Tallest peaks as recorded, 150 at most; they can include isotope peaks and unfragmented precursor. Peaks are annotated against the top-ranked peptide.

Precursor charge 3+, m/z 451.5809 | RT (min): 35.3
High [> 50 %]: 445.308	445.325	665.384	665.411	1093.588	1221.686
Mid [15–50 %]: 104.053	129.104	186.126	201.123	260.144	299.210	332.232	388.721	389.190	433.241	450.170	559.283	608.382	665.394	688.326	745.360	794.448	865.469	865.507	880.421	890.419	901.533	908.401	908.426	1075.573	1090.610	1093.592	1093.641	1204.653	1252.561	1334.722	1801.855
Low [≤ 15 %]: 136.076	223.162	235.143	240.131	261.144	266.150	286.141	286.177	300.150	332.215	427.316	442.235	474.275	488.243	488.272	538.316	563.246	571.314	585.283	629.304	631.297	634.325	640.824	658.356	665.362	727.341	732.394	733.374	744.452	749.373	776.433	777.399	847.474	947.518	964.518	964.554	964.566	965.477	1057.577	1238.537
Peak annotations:
* 332.232 = y_3
* 445.308 = y_4
* 223.162 = y_4++
* 608.382 = y_5
* 665.394 = y_6
* 794.448 = y_7
* 865.469 = y_8
* 433.241 = y_8++
* 964.554 = y_9
* 1093.588 = y_10
* 1221.686 = y_11
* 260.144 = b_2
* 389.190 = b_3
* 559.283 = b_5
* 688.326 = b_6
* 745.360 = b_7
* 908.426 = b_8
* 129.104 = y_1-H2O
* 776.433 = y_7-H2O
* 777.399 = y_7-NH3
* 388.721 = y_7-H2O++
* 847.474 = y_8-H2O
* 947.518 = y_9-NH3
* 474.275 = y_9-NH3++
* 1075.573 = y_10-H2O
* 1204.653 = y_11-NH3
* 727.341 = b_7-H2O
* 890.419 = b_8-H2O
* 186.126 = internal-GK
* 299.210 = internal-LGK
* 104.053 = M immonium
* 136.076 = Y immonium
Shortlist:
1) MKEVAEGYLGKK (confidence 0.99)
Modified residues: none
Elemental formula: C60H101N15O18S
Monoisotopic mass: 1351.7170 Da
Precursor mass error: +2.9 ppm
Cleavages seen: 9 of 11
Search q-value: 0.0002
Protein: Heat shock protein 70 (HSP70, B1NI98)
Taxon: Fasciola hepatica
Precursor neutral mass: 1351.721 Da

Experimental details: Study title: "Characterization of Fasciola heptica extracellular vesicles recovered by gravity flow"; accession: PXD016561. Sample source (organism): Fasciola hepatica. The sample: material: extracellular vesicles from excretory-secretory products; time: adult stage, 5 h culture; extract: gravity flow dialysis isolation. The proteins underwent trypsin digestion.